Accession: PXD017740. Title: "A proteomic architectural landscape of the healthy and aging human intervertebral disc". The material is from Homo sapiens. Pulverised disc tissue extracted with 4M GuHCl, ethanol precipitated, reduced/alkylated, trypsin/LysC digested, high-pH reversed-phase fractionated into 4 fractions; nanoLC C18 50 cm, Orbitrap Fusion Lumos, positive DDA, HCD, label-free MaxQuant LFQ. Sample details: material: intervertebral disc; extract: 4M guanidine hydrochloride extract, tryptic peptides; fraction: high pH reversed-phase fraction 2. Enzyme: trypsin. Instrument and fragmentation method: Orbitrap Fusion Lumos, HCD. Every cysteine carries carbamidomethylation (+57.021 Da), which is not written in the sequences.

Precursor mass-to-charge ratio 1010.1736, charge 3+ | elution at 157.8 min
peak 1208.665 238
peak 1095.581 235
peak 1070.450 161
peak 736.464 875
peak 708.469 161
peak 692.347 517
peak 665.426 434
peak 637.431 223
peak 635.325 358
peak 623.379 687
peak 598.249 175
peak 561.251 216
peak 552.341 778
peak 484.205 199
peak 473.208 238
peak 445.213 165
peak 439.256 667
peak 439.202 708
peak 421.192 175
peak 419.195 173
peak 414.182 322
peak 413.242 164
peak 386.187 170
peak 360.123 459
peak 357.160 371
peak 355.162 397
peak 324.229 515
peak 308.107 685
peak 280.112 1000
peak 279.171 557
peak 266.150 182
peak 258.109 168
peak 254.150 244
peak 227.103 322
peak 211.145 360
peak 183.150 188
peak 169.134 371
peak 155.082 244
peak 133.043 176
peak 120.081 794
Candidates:
#1 LPIIDIAPM[Oxidation]DIGGPEQEFGVDIGPVCFL	90%
Formula: C138H214N30O42S2 | Error: +0.5 ppm | Bond coverage: 11 of 27 | Taxon: Homo sapiens | Residues the ladder does not order: L1-P2, I4-D5, P8-D10, G12-I22, P24-V25, F27-L28
Fragment matches:
peak 1208.665 238 [b11]
peak 1095.581 235 [b10]
peak 1070.450 161 [unassigned]
peak 736.464 875 [b7]
peak 708.469 161 [a7]
peak 692.347 517 [y6]
peak 665.426 434 [b6]
peak 637.431 223 [a6]
peak 635.325 358 [y5]
peak 623.379 687 [int. PIIDIA]
peak 598.249 175 [unassigned]
peak 561.251 216 [unassigned]
peak 552.341 778 [b5]
peak 484.205 199 [int. PEQE]
peak 473.208 238 [int. PM[Oxidation]DI]
peak 445.213 165 [unassigned]
peak 439.256 667 [int. PIID]
peak 439.202 708 [y3]
peak 421.192 175 [y3-H2O]
peak 419.195 173 [int. FGVD]
peak 414.182 322 [int. GPVC]
peak 413.242 164 [int. IDIA]
peak 386.187 170 [unassigned]
peak 360.123 459 [int. PM[Oxidation]D]
peak 357.160 371 [int. PVC]
peak 355.162 397 [int. PEQ]
peak 324.229 515 [b3]
peak 308.107 685 [int. CF]
peak 280.112 1000 [int. CF-CO]
peak 279.171 557 [y2]
peak 266.150 182 [unassigned]
peak 258.109 168 [int. EQ]
peak 254.150 244 [int. GPV]
peak 227.103 322 [int. PE]
peak 211.145 360 [b2]
peak 183.150 188 [a2]
peak 169.134 371 [unassigned]
peak 155.082 244 [int. GP]
peak 133.043 176 [imm. C(cam)]
peak 120.081 794 [imm. F]